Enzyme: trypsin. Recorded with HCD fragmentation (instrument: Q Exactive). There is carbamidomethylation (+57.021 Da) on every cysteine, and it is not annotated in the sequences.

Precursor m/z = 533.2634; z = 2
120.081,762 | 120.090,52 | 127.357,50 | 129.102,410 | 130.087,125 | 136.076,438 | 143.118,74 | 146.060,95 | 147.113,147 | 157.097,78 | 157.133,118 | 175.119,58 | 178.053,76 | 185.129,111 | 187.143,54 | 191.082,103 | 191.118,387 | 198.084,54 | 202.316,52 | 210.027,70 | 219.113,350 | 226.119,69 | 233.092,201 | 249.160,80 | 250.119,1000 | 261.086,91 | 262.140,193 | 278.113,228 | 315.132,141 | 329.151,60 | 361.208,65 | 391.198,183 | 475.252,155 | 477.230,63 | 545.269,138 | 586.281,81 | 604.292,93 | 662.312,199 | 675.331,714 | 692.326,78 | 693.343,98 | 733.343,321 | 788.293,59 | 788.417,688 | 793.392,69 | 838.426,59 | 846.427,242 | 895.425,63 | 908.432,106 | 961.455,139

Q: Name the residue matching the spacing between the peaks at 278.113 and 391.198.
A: Taking the difference yields 113.085, in agreement with leucine or isoleucine (L/I), residue mass 113.084.

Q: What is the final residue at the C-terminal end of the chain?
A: K, that is, lysine.

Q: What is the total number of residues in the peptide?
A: Residues: 9.

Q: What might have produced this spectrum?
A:
1. NYLAENVDK 99%

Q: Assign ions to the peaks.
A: y1-H2O = 129.10 | y1-NH3 = 130.09 | immonium Y = 136.08 | y1 = 147.11 | int(LA-CO) = 157.13 | int(LA) = 185.13 | a2 = 250.12 | b2-NH3 = 261.09 | y2 = 262.14 | b2 = 278.11 | int(AEN) = 315.13 | y3 = 361.21 | b3 = 391.20 | y4 = 475.25 | y5-H2O = 586.28 | y5 = 604.29 | y6 = 675.33 | y7 = 788.42
Likely co-fragmented peptide: FALAANNSEK [z=2] - b2 = 219.11 | y4 = 477.23 | y6 = 662.31 | y7 = 733.34 | y8 = 846.43